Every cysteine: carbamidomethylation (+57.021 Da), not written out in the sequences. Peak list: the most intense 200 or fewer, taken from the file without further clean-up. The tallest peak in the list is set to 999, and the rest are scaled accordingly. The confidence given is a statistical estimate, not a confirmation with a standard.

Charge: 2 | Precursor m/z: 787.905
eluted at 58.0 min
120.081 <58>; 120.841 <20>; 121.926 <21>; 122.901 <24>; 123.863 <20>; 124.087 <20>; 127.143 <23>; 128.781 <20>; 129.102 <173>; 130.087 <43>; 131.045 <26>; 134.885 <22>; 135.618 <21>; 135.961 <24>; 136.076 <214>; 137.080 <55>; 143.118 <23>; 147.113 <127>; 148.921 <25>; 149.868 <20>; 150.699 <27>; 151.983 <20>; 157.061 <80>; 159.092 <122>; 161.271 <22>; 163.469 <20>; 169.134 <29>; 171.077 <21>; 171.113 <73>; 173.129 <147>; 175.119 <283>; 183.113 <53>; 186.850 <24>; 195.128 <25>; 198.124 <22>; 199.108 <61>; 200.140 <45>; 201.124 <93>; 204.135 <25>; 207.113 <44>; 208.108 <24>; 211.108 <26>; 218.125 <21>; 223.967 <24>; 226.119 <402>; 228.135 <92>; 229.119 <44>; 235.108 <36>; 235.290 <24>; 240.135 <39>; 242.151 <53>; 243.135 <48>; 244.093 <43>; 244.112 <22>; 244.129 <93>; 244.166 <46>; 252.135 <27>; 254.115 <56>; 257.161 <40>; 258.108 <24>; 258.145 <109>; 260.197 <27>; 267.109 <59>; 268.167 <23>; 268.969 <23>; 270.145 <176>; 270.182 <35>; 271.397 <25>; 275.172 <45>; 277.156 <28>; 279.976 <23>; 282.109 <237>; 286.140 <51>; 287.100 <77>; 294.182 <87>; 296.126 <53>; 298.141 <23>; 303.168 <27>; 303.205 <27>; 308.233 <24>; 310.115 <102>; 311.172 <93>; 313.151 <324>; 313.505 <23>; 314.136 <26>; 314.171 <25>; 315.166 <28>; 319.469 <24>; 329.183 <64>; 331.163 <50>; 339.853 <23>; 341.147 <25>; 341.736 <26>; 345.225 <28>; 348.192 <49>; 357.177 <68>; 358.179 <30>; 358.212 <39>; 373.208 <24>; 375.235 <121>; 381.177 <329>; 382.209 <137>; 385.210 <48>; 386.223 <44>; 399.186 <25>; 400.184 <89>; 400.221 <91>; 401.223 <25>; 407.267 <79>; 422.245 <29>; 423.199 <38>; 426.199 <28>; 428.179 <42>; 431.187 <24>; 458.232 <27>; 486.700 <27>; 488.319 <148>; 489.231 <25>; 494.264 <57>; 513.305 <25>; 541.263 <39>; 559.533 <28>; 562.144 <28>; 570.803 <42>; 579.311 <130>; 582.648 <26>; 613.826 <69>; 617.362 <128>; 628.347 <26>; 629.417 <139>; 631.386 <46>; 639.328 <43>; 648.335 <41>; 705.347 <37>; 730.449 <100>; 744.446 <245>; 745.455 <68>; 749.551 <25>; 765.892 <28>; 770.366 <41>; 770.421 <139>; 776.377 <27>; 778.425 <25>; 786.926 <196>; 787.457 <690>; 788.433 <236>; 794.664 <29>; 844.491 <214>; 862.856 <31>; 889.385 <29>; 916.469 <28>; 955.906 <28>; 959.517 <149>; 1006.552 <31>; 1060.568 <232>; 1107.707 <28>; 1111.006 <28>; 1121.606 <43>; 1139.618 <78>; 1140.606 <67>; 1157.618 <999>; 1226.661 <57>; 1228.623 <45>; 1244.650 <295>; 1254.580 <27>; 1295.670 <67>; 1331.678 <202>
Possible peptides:
1. [Carbamyl]-SLSSPTDNLELSLR (confidence 99%)
Molecular formula: C65H111N19O26 | Intensity explained: 42% | Protein match: ARF GTPase-activating protein GIT1 (GIT1, Q9Y2X7) | Location: 359-372 | Order taken from the database: S12-L13
What each peak is:
- b1, 131.045
- int PT-CO, 171.113
- int LS-CO, 173.129
- y1, 175.119
- int LS-H2O, 183.113
- int PT, 199.108
- int NL-CO, 200.140
- int LS, 201.124
- b2-H2O, 226.119
- int NL, 228.135
- int LE, 243.135
- b2, 244.129
- int SPT, 286.140
- int PTD-H2O, 296.126
- a3, 303.168
- b3-H2O, 313.151
- int PTD, 314.136
- b3, 331.163
- int NLE, 357.177
- int NLE isotope, 358.179
- y3-NH3, 358.212
- y3, 375.235
- int LSSP, 385.210
- b4-H2O, 400.184
- int PTDN, 428.179
- y4, 488.319
- int PTDNL, 541.263
- y10-NH3++, 570.803
- y10++, 579.311
- y11-H2O++, 613.826
- y5, 617.362
- y6, 730.449
- y7, 844.491
- y8, 959.517
- y9, 1060.568
- y10-H2O, 1139.618
- y10-NH3, 1140.606
- y10, 1157.618
- y11, 1244.650
- y12, 1331.678

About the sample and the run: Sample source (organism): Homo sapiens. Sample conditions: clinical group: histologically normal; time: adult; material: monocytes; extract: basic reversed-phase peptide fractionation; method: basic reversed-phase fractionation, LTQ Orbitrap Elite; fraction: 10. Enzyme: trypsin. Peptides were fragmented with HCD.